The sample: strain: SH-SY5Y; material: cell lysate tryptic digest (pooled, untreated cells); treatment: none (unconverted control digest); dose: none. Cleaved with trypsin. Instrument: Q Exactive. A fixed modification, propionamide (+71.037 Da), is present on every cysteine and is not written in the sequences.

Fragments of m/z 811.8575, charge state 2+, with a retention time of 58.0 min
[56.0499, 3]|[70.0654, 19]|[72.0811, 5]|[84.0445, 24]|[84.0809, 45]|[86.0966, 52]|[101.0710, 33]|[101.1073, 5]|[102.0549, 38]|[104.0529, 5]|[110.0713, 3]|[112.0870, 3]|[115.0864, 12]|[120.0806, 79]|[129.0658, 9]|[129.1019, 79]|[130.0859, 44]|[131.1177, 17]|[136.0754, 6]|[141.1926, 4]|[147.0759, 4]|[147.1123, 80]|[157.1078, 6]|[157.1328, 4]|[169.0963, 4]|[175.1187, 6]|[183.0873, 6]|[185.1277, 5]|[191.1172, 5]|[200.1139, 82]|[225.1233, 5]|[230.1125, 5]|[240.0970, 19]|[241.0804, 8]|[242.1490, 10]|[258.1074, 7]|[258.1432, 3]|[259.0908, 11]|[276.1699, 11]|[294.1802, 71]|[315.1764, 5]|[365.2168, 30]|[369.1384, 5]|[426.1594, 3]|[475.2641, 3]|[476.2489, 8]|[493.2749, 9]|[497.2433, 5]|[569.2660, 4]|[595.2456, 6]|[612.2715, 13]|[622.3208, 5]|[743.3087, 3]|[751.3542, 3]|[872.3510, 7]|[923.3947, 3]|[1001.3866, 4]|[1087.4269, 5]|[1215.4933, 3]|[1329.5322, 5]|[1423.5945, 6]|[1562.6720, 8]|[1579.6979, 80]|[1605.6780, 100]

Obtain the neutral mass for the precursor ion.
By the relation M = (m/z − 1.00728) × 2, M is 1621.700 Da.

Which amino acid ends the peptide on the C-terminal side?
It is lysine (K).

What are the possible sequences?
(carb)-RPAEDMEEEQAFK
Estimated confidence: fairly confident
Runners-up: -

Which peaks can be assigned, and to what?
70.07 imm(P) | 84.04 imm(E-H2O) | 84.08 imm(K-NH3) | 101.07 imm(Q) | 101.11 imm(K) | 102.05 imm(E) | 104.05 imm(M) | 112.09 imm(R-NH3) | 120.08 imm(F) | 129.10 y1-H2O | 130.09 y1-NH3 | 147.11 y1 | 169.10 internal PA | 200.11 b1 | 230.11 internal EQ-CO | 240.10 internal EQ-H2O | 241.08 internal EE-H2O | 258.11 internal EQ | 259.09 internal EE | 276.17 y2-H2O | 294.18 y2 | 365.22 y3 | 475.26 y4-H2O | 476.25 y4-NH3 | 493.27 y4 | 497.24 b4 | 595.25 b5-NH3 | 612.27 b5 | 622.32 y5 | 743.31 b6 | 751.35 y6 | 872.35 b7 | 1001.39 b8 | 1329.53 b11 | 1423.59 y12

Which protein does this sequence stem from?
Heterogeneous nuclear ribonucleoprotein K (HNRNPK, P61978), residues 22 to 34.

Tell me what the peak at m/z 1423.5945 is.
The peak at m/z 1423.5945 belongs to y12, i.e. the last 12 residues (PAEDMEEEQAFK), charge 1+.